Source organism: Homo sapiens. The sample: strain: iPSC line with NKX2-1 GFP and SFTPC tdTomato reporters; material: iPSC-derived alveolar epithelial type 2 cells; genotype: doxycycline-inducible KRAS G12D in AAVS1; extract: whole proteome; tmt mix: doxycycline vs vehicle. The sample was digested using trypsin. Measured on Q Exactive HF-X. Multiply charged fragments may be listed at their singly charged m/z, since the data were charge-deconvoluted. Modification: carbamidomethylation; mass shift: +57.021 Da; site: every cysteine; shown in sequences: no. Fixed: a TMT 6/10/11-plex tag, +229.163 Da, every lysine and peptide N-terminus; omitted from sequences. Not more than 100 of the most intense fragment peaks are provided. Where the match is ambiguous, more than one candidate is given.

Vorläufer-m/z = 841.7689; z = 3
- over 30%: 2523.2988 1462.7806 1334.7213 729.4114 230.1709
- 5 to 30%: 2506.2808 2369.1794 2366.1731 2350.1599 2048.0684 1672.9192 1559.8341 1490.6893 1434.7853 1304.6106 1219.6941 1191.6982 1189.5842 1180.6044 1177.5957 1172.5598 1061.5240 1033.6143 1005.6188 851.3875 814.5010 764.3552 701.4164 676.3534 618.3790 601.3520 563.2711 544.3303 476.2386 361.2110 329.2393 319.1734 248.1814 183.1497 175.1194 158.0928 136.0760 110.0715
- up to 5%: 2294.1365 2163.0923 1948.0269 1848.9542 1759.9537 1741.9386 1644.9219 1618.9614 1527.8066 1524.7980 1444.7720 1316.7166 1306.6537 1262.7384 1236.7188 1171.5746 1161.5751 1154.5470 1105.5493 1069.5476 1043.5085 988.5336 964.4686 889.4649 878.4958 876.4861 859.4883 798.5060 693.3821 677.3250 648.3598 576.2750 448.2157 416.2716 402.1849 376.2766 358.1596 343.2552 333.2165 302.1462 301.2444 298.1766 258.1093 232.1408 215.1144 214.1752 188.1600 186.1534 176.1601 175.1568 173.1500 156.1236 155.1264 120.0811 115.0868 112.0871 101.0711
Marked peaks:
175.1194,y1
232.1408,y2
319.1734,y3
448.2157,y4
576.2750,y5
677.3250,y6
764.3552,y7
851.3875,y8
964.4686,y9
1061.5240,y10
1189.5842,y11
1304.6106,y12
1490.6893,y13
2048.0684,y16
2163.0923,y17
361.2110,b1
476.2386,b2
563.2711,b3
676.3534,b4
1033.6143,b5
1219.6941,b6
1334.7213,b7
1462.7806,b8
1559.8341,b9
1672.9192,b10
1759.9537,b11
1948.0269,b13
158.0928,y1-NH3
215.1144,y2-NH3
302.1462,y3-NH3
1043.5085,y10-H2O
1171.5746,y11-H2O
1172.5598,y11-NH3
1316.7166,b7-H2O
1444.7720,b8-H2O
1741.9386,b11-H2O
333.2165,a1
648.3598,a4
1005.6188,a5
1191.6982,a6
1434.7853,a8
1644.9219,a10
2523.2988,precursor
258.1093,internal-QE
298.1766,internal-PIS
101.0711,imm(Q)
112.0871,imm(R-NH3)
230.1709,whole tag
Match: MDSLKWDQPISSTQESGR
Assignment confidence: very high
Runners-up: none found
Mods: only the fixed ones | Molecular formula: C102[13C]8H177N27[15N]2O36S | Theoretical neutral mass: 2522.2841 Da | Bond coverage: 17 of 17 | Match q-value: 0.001 | Species: Homo sapiens | Order taken from the database: none